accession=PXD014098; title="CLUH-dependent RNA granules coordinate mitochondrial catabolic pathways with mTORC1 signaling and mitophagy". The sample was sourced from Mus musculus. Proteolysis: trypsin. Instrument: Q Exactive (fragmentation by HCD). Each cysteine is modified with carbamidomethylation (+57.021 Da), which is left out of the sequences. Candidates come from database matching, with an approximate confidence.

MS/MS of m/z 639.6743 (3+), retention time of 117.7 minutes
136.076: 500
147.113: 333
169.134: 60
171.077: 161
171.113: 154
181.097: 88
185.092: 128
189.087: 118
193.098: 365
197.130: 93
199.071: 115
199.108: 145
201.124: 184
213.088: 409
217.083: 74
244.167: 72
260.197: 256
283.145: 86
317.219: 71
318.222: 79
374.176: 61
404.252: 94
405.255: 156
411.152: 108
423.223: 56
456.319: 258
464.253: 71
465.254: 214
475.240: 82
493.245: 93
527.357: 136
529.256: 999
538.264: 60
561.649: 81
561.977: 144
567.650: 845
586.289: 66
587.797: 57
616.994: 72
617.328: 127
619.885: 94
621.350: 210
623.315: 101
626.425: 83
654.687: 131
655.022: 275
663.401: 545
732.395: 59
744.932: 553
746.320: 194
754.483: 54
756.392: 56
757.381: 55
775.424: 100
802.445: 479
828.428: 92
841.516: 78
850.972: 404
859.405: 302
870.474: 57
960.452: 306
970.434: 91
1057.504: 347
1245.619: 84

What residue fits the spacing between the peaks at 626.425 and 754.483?
The residue matching the gap of 128.058 is glutamine (Q), residue mass 128.059.

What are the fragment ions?
147.113: y1 +K | 260.197: y2 +L | 456.319: y4 +PV | 527.357: y5 +A | 626.425: y6 +V | 754.483: y7 +Q | 841.516: y8 +S | 619.885: y11^2+ +QRL | 663.401: y12^2+ +S | 744.932: y13^2+ +Y | 802.445: y14^2+ +D | 850.972: y15^2+ +P | 567.650: y15^3+ | 217.083: b2 +ES | 199.071: b2-H2O | 411.152: b4-H2O | 189.087: a2 | 136.076: imm Y

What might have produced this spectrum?
1. ESPDYSQRLSQVAPVLK (prob. 99%)